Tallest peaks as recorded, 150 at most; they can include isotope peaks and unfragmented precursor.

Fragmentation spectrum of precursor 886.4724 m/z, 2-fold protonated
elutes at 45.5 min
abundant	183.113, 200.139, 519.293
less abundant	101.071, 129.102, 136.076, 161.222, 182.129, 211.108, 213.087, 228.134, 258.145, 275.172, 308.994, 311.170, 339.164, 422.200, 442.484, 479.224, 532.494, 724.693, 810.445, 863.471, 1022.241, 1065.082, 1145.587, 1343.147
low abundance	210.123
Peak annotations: [(275.172, "y_2"), (519.293, "y_4"), (810.445, "y_6"), (228.134, "b_2"), (129.102, "y_1-H2O"), (258.145, "y_2-NH3"), (210.123, "b_2-H2O"), (211.108, "b_2-NH3"), (339.164, "b_3-NH3"), (101.071, "a_1"), (200.139, "a_2"), (136.076, "imm(Y)")]
Top hit: QVQTGIATYYKPFQK
Estimated probability: 90%
Competing matches: -
Mods: none; Precursor mass error: -0.1 ppm; Bonds covered: 4 of 14; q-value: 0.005; Source protein: Uncharacterized protein (HMPREF9195_01512, A0AA87NTU1); Residues whose order the peaks leave open: Q1-V2, Q3-Y9, Y10-K11, P12-F13, Q14-K15

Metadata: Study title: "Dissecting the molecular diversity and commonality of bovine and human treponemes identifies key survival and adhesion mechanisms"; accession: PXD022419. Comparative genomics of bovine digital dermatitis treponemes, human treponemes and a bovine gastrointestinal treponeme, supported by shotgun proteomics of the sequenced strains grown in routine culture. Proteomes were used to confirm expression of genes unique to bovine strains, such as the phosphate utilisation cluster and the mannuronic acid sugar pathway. Sample details: material: cell pellet. For digestion, trypsin was used. The peptides were measured on Q Exactive.